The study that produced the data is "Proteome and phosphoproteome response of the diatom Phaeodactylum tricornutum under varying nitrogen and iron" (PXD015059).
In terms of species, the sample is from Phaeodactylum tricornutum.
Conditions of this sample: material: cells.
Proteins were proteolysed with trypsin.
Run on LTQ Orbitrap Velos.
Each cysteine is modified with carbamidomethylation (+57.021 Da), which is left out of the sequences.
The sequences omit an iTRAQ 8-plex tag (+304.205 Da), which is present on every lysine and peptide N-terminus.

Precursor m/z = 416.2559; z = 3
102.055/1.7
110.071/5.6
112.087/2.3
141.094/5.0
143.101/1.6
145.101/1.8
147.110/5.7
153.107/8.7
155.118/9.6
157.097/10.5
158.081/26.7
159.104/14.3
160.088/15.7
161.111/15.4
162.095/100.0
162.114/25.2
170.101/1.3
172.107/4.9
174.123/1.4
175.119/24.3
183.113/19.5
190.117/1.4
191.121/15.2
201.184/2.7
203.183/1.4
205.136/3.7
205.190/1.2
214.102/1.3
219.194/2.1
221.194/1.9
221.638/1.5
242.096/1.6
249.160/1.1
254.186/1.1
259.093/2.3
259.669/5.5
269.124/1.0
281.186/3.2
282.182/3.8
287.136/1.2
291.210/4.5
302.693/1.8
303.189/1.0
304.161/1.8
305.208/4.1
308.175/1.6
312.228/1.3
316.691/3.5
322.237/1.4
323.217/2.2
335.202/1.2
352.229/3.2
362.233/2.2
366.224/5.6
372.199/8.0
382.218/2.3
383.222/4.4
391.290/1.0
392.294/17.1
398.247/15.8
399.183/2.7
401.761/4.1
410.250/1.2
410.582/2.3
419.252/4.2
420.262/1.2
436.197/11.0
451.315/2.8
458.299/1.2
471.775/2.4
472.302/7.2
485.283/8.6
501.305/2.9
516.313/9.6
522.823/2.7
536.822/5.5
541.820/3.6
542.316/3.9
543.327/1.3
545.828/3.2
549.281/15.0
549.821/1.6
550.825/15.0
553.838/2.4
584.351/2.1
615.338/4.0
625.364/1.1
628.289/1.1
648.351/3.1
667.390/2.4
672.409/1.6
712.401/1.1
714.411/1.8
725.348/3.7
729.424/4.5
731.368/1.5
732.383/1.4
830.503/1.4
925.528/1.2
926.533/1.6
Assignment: GRNVVLER 90%
PTMs: only the fixed ones | Theoretical neutral mass: 1245.7460 Da | Bond coverage: 6 of 7 | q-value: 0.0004 | Residues whose order the peaks leave open: V5-L6
Peak identities:
175.119	y1
516.313	y4
472.302	b6++
366.224	b4++
259.669	b2++
536.822	b7++
729.424	y6
316.691	b3++
501.305	b2-NH3
112.087	immonium R-NH3
410.582	precursor-NH3+++
362.233	b1
304.161	y2
714.411	b4-NH3
102.055	immonium E
308.175	b3-NH3++
410.250	precursor-H2O+++
287.136	y2-NH3
712.401	y6-NH3